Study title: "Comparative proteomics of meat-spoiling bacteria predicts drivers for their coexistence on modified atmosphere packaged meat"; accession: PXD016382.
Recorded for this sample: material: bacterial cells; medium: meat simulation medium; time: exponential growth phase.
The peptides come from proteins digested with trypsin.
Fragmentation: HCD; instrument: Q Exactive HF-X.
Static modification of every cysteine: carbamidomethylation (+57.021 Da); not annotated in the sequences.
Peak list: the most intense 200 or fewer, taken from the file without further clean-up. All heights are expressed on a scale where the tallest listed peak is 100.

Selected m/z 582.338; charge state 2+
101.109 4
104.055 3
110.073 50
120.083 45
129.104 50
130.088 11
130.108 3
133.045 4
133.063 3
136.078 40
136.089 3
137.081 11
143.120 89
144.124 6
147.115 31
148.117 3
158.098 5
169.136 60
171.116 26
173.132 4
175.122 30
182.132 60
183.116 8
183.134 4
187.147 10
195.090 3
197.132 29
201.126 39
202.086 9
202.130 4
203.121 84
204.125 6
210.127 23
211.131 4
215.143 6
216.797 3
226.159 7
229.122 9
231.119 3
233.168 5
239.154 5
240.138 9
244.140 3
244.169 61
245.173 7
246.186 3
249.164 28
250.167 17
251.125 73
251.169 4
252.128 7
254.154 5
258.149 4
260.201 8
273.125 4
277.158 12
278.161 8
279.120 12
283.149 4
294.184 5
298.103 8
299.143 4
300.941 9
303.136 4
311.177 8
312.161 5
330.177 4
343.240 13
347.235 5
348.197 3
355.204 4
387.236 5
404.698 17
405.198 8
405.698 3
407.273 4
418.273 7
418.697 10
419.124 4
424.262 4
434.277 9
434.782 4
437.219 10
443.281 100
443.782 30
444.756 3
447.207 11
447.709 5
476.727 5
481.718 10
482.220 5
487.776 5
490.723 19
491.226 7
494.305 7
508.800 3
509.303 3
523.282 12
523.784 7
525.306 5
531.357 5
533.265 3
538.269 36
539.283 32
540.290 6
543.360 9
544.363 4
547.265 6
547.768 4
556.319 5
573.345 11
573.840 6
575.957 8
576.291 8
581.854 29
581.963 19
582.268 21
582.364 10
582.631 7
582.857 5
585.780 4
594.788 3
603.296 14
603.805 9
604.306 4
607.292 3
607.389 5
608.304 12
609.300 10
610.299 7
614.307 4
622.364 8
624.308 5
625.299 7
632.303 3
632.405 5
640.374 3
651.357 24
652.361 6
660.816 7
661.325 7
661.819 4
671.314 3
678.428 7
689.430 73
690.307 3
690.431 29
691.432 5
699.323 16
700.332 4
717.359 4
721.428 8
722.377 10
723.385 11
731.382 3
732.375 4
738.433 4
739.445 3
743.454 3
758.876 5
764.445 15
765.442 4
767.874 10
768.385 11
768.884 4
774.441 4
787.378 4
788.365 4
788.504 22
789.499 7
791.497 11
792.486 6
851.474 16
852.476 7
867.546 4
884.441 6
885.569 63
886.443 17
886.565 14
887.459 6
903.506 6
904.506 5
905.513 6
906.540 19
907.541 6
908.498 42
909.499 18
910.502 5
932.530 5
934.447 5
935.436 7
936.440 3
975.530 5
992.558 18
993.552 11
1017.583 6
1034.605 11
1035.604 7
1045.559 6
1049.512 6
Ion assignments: 147.115 -> y1 +K, 246.186 -> y2 +V, 347.235 -> y3 +T, 418.273 -> y4 +A, 531.357 -> y5 +L, 632.405 -> y6 +T, 689.430 -> y7 +G, 788.504 -> y8 +V, 443.281 -> y9^2 +P, 508.800 -> y10^2 +M, 279.120 -> b2 +FM, 129.104 -> y1-H2O, 130.088 -> y1-NH3, 867.546 -> y9-H2O, 434.277 -> y9-H2O^2, 251.125 -> a2, 101.109 -> imm K, 104.055 -> imm M, 120.083 -> imm F, 130.108 -> y1-H2O 13C, 148.117 -> y1 13C, 252.128 -> a2 13C, 434.782 -> y9-H2O^2 13C, 443.782 -> y9^2 13C, 509.303 -> y10^2 13C, 690.431 -> y7 13C, 691.432 -> y7 13C2
Putative IDs:
1) FMPVGTLATVK | very strong, 99%
Monoisotopic mass: 1162.6420 Da; Share of listed intensity explained: 22%; Cleavages seen: 10 of 10; Neutral mass: 1162.661 Da; Order not fixed by the main ion series: none